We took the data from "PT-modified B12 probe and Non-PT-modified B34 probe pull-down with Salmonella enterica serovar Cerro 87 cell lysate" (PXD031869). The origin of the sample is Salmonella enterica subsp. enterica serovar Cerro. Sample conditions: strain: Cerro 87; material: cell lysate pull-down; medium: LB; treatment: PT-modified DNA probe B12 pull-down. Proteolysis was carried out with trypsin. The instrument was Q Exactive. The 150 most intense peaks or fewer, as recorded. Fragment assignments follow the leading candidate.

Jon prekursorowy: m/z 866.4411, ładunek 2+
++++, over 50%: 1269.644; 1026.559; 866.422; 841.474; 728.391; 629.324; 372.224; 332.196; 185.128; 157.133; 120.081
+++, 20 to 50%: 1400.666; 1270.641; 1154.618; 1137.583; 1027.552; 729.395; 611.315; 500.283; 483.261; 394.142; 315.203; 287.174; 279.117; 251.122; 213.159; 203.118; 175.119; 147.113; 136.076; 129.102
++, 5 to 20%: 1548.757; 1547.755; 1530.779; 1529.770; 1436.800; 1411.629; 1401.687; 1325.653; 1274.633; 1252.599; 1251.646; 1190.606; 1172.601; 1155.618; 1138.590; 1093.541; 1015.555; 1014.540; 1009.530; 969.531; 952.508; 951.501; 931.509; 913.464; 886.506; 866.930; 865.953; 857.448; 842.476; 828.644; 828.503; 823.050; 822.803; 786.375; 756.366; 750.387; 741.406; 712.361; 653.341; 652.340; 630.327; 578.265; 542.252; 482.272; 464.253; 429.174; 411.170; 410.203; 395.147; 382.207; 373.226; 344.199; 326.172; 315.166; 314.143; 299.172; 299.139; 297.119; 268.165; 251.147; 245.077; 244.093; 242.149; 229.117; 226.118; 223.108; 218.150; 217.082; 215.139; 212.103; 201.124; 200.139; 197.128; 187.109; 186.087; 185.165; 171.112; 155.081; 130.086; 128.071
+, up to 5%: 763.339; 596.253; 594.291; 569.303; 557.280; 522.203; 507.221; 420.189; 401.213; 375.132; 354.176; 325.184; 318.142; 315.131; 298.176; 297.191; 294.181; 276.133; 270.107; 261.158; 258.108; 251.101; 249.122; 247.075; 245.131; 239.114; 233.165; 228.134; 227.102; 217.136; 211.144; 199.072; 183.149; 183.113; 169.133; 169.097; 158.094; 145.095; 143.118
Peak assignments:
ion	m/z
F immonium	120.08
y1-H2O	129.10
y1-NH3	130.09
y1	147.11
internal GP	155.08
a2	157.13
internal QG-CO	158.09
internal PA	169.10
b2	185.13
internal IV-CO	185.17
internal QG	186.09
y2-H2O	200.14
y2-NH3	201.12
internal IV	213.16
y2	218.15
internal GPA	226.12
internal VE	229.12
internal IF-CO	233.17
internal QI	242.15
internal DQ	244.09
internal MD	247.08
internal FM-CO	251.12
internal EQ	258.11
internal IF	261.16
internal FM	279.12
internal EQG-H2O	297.12
y3-H2O	297.19
y3-NH3	298.18
internal GQI	299.17
internal QGQ	314.14
internal EQG	315.13
y3	315.20
b3	332.20
internal QGPA	354.18
y4	372.22
y4 iso1	373.23
internal MDQ	375.13
internal FMD	394.14
internal FMD iso1	395.15
internal DQGQ	429.17
y5-NH3	483.26
y5	500.28
internal FMDQ	522.20
y11-NH3++	569.30
b5	578.27
y6-H2O	611.32
y6	629.32
y6 iso1	630.33
y7	728.39
y7 iso1	729.40
b7	763.34
y8	841.47
y8 iso1	842.48
y9-NH3	952.51
y9	969.53
y10-NH3	1009.53
y10	1026.56
y11-NH3	1137.58
y11-NH3 iso1	1138.59
y11	1154.62
y11 iso1	1155.62
y12	1269.64
y12 iso1	1270.64
y14	1547.76
y14 iso1	1548.76
Best candidate: AIFMDQGQIVEQGPAK
Conf.: 99%
Close rivals: nothing close
Modified residues: none
Theoretical neutral mass: 1730.8662 Da
Matched intensity: 69%